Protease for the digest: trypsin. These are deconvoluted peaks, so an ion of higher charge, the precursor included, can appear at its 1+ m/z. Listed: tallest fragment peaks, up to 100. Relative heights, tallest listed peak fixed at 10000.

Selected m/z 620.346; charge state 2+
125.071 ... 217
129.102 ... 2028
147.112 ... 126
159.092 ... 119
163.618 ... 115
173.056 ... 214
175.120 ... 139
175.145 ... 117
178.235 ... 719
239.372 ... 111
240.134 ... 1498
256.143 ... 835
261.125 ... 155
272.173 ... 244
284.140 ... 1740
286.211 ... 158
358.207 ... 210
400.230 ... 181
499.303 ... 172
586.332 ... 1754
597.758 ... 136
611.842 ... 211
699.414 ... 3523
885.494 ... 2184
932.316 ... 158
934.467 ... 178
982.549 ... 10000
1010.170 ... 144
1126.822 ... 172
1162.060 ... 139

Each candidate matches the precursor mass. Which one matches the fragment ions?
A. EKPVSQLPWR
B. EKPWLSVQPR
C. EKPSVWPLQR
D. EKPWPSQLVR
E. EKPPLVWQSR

EKPWLSVQPR, choice B.

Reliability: 99%
Fragment assignments: 159.092: imm(W) | 175.120: y1 | 240.134: b2-H2O | 256.143: int PW-CO | 272.173: y2 | 284.140: int PW | 400.230: y3 | 499.303: y4 | 586.332: y5 | 611.842: precursor-NH3++ | 699.414: y6 | 885.494: y7 | 982.549: y8